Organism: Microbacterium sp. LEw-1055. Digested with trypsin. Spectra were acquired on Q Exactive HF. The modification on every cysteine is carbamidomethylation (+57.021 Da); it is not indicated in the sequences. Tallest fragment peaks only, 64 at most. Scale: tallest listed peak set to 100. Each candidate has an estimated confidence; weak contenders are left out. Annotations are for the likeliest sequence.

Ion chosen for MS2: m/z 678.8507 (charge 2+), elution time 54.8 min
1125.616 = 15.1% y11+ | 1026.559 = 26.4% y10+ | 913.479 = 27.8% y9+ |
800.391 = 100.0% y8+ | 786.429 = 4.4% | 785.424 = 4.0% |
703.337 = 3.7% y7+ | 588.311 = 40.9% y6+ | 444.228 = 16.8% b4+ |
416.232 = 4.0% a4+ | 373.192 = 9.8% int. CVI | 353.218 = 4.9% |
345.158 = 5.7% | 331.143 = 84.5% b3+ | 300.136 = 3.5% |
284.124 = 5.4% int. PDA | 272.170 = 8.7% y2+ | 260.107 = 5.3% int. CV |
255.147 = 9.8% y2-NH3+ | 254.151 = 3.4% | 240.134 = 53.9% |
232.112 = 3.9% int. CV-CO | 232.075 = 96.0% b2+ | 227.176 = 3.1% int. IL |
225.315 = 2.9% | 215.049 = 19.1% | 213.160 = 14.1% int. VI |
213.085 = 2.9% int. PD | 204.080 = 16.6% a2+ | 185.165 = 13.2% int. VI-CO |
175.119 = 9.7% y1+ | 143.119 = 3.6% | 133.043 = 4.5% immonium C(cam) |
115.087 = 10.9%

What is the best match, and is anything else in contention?
ACVILPDAASSPR (0.99)

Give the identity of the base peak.
It is y8+ at m/z 800.391: the last 8 residues (PDAASSPR), charge 1+.